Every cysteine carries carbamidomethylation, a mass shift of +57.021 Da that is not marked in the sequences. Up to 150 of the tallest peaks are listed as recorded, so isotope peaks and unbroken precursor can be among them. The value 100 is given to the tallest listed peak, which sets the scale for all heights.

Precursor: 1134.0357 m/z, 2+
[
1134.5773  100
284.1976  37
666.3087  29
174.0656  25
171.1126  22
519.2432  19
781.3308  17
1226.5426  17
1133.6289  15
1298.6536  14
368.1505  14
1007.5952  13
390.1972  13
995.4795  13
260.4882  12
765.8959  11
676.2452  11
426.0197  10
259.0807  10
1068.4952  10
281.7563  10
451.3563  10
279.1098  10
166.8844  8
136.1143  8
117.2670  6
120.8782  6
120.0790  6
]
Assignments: 390.1972 y3, 519.2432 y4, 666.3087 y5, 781.3308 y6, 995.4795 y8, 1226.5426 y10, 171.1126 b2, 284.1976 b3, 120.0790 immonium F
Likeliest peptide: VALLEQQMQACTLDFENEK
Match probability: 0.90
Molecular formula: C96H155N25O34S2 | Theoretical neutral mass: 2266.0610 Da | Precursor error: -1.8 ppm | Cleavages seen: 8 of 18 | Precursor neutral mass: 2266.057 Da

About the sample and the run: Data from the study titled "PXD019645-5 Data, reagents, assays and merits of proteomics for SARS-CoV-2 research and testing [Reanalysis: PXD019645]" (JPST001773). Protease for the digest: trypsin. Acquired on Orbitrap Fusion Lumos.